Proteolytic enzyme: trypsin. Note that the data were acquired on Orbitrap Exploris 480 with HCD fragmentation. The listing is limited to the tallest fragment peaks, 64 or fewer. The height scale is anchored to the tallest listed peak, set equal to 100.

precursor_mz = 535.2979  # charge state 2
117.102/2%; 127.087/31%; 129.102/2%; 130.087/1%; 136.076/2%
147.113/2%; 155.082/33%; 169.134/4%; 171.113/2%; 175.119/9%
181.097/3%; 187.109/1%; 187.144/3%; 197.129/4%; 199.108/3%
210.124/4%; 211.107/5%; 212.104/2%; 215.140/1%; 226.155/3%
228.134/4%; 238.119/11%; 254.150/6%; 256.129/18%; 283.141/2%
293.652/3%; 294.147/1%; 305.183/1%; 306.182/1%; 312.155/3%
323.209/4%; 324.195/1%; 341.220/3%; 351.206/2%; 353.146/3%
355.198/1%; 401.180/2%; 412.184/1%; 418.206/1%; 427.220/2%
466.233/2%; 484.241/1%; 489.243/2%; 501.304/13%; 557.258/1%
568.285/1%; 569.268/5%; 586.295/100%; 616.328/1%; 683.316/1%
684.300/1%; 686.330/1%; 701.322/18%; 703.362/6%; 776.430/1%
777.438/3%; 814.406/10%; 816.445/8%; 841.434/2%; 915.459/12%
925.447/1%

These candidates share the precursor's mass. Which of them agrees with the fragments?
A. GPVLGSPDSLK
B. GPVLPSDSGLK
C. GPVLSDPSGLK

Answer: C (GPVLSDPSGLK). Tally of matched b and y ions: 5 for A, 5 for B and 7 for C.

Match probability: 0.99
Labelled peaks:
127.09: a2
129.10: y1-H2O
130.09: y1-NH3
147.11: y1
155.08: b2
226.16: a3
254.15: b3
355.20: internal PSGL
501.30: y5
616.33: y6
686.33: y7-NH3
703.36: y7
816.45: y8